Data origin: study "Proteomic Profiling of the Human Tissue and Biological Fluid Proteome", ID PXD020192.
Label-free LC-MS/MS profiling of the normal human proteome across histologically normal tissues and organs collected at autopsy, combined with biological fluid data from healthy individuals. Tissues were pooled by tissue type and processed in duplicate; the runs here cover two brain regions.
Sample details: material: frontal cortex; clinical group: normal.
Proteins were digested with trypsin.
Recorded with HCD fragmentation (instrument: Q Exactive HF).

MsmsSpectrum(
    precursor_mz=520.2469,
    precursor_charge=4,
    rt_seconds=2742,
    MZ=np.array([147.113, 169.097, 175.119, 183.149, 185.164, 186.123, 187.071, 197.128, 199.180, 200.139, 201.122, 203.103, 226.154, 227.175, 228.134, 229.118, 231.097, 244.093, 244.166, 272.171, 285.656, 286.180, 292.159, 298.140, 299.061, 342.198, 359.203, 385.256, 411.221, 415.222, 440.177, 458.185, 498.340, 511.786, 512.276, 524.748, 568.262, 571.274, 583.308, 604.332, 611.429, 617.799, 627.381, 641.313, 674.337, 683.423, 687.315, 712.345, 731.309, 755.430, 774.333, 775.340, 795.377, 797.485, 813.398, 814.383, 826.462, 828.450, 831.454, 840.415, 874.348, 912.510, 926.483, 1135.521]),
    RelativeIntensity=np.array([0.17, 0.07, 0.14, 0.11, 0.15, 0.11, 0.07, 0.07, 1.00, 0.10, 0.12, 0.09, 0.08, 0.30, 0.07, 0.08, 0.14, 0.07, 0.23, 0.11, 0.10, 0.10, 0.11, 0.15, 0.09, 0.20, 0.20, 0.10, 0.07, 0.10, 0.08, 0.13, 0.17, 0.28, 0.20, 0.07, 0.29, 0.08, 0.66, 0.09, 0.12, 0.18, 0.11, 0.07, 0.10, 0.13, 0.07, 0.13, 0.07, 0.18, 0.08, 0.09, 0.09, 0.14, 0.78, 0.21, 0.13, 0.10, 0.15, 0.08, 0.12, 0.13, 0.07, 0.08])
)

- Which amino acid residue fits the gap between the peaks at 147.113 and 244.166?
  Taking the difference yields 97.053, in agreement with proline (P), residue mass 97.053.

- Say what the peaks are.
  y9²⁺ (568.262); y2 (244.166); y10²⁺ (617.799); y1 (147.113); b4 (458.185); y11²⁺ (674.337); b5 (571.274); y9 (1135.521); y2-H2O (226.154); b4-H2O (440.177); y8²⁺ (524.748); b2 (244.093); b6 (731.309)

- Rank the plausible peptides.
  QDVDLC(+57.02)LVSSC(+57.02)EYKHPK
Posterior probability: 99%

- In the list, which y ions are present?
  y1, y2, y8, y9, y10 and y11.

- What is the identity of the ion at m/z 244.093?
  You are looking at b2 at m/z 244.093, which corresponds to the first 2 residues (QD), charge 1+.